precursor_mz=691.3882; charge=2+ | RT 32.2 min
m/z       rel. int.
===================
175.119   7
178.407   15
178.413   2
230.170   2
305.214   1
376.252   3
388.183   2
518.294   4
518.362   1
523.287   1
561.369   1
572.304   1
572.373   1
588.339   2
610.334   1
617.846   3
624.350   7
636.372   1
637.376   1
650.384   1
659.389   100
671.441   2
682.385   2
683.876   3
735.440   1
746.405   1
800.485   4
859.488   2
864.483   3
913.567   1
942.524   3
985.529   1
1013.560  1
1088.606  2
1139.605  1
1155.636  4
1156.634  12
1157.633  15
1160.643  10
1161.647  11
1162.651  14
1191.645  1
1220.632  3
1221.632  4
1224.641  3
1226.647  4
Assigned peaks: 175.119 y1, 305.214 whole tag, 376.252 b1, 388.183 y3-NH3, 518.294 y4, 523.287 b2, 572.373 b3-CH4SO, 636.372 b3, 659.389 precursor-CH4SO++, 671.441 b4-CH4SO, 682.385 precursor-H2O++, 735.440 b4, 746.405 y6, 800.485 b5-CH4SO, 859.488 y7, 864.483 b5, 913.567 b6-CH4SO, 942.524 y8-CH4SO
Likeliest peptide: [TMTpro]-AM[Oxidation]LVEITER
Match confidence: 0.90
PTMs: a TMTpro tag on the N-terminus and oxidation on M2
Theoretical neutral mass: 1380.7607 Da
Precursor error: +0.8 ppm
Bonds covered: 6 of 8
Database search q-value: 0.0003
Source protein: tRNA N6-adenosine threonylcarbamoyltransferase (OSGEP, Q9NPF4)
Taxon: Homo sapiens
Neutral mass: 1380.762 Da
Cleavage: one end was not made by the enzyme

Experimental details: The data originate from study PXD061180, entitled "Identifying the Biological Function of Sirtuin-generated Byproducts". Sample source (organism): Homo sapiens. Sample details: strain: HCT116; material: cell lysate; extract: soluble fraction after 48-58 °C heat gradient; multiplexed treatments: water control, O-acetyl-ADP-ribose, ADP-ribose, nicotinamide, NAD, AMP (1 mM each). The proteins underwent trypsin digestion. Peptides were fragmented with HCD and the spectra were recorded on Orbitrap Fusion Lumos.